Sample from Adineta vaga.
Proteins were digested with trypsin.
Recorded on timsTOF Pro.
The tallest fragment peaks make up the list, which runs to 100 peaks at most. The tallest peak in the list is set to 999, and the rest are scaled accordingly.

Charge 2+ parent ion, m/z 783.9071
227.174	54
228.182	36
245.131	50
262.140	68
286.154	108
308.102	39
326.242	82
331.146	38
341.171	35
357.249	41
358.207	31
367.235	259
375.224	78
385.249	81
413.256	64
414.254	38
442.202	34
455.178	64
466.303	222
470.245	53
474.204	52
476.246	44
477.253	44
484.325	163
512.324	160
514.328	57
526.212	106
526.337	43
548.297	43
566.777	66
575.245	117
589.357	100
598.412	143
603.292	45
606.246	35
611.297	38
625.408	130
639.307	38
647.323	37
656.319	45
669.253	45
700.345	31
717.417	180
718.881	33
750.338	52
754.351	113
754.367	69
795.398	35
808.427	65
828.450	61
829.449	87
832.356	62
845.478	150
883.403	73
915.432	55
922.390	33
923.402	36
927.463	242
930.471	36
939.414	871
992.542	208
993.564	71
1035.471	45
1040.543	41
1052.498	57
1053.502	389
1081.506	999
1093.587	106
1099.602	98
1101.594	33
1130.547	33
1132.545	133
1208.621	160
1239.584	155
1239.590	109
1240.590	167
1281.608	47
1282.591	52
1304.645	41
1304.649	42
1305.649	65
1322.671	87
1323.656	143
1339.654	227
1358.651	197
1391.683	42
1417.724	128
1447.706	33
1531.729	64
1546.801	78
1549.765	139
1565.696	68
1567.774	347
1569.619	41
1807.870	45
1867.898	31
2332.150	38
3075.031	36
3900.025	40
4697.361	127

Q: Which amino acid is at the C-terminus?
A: Lysine [K].

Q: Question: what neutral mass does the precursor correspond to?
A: 1565.800 Da, i.e. (m/z − 1.00728) × 2.

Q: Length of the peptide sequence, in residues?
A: Residues: 13.

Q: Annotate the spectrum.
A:
245.131 b2
262.140 y2
341.171 b3-H2O
375.224 y3
474.204 b4
575.245 b5
589.357 y5
717.417 y6
828.450 y7-NH3
832.356 b7-H2O
845.478 y7
992.542 y8
1093.587 y9
1208.621 y10
1304.649 y11-H2O
1305.649 b11
1322.671 y11
1417.724 y12-H2O

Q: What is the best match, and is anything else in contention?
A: MLNDTFQQTILDK
Est. probability: 0.90